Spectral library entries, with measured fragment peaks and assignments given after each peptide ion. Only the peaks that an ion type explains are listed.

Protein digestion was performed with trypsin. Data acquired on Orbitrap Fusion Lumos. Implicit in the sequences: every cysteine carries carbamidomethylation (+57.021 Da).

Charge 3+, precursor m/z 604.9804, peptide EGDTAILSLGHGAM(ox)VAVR
(110.071, 10) <imm H>
(169.061, 12) <b2-H2O>
(175.119, 23) <y1>
(284.087, 16) <b3-H2O>
(328.197, 7) <y3-NH3>
(385.134, 38) <b4-H2O>
(456.172, 30) <b5-H2O>
(655.388, 37) <y7-CH4SO>
(719.384, 50) <y7>
(792.446, 28) <y8-CH4SO>
(849.467, 44) <y9-CH4SO>
(856.443, 52) <y8>
(913.465, 65) <y9>
(962.550, 17) <y10-CH4SO>
(1026.548, 33) <y10>
(1049.583, 29) <y11-CH4SO>
(1113.581, 85) <y11>
(1162.667, 56) <y12-CH4SO>
(1226.665, 100) <y12>
(1275.751, 31) <y13-CH4SO>
(1339.751, 48) <y13>
(1346.790, 12) <y14-CH4SO>
(1410.781, 26) <y14>
(1511.837, 9) <y15>
ID confidence: 99%

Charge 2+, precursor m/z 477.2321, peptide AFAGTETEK
(120.081, 78) <imm F>
(129.102, 75) <y1-H2O>
(130.086, 6) <y1-NH3>
(147.112, 8) <y1>
(191.118, 100) <a2>
(213.086, 3) <internal TE-H2O>
(219.112, 32) <b2>
(231.097, 3) <internal TE>
(258.144, 8) <y2-H2O>
(276.155, 13) <y2>
(377.202, 16) <y3>
(506.242, 5) <y4>
(607.293, 8) <y5>
(646.300, 5) <y6-H2O>
(664.314, 42) <y6>
(717.338, 12) <y7-H2O>
(735.350, 99) <y7>
(882.427, 4) <y8>
ID confidence: 99%

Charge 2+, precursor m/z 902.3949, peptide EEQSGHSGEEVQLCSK
(101.071, 23) <imm Q>
(110.071, 28) <imm H>
(129.102, 26) <y1-H2O>
(130.086, 11) <y1-NH3>
(133.043, 15) <imm C(cam)>
(147.113, 23) <y1>
(216.133, 17) <y2-H2O>
(231.097, 11) <a2>
(234.144, 50) <y2>
(241.081, 17) <b2-H2O>
(258.107, 10) <internal EQ>
(282.118, 10) <internal SGH>
(369.140, 16) <b3-H2O>
(394.174, 100) <y3>
(507.258, 46) <y4>
(618.295, 15) <y5-NH3>
(635.314, 29) <y5>
(640.266, 26) <b12-H2O 2+>
(650.251, 13) <b6-H2O>
(668.263, 27) <b6>
(734.386, 13) <y6>
(737.290, 13) <b7-H2O>
(755.294, 16) <b7>
(863.425, 10) <y7>
(923.352, 18) <b9-H2O>
(941.364, 17) <b9>
(1049.487, 38) <y9>
(1052.399, 28) <b10-H2O>
(1070.398, 42) <b10>
(1136.521, 61) <y10>
(1151.455, 23) <b11-H2O>
(1169.477, 41) <b11>
(1273.584, 40) <y11>
(1279.522, 15) <b12-H2O>
(1297.526, 21) <b12>
(1330.600, 11) <y12>
ID confidence: 99%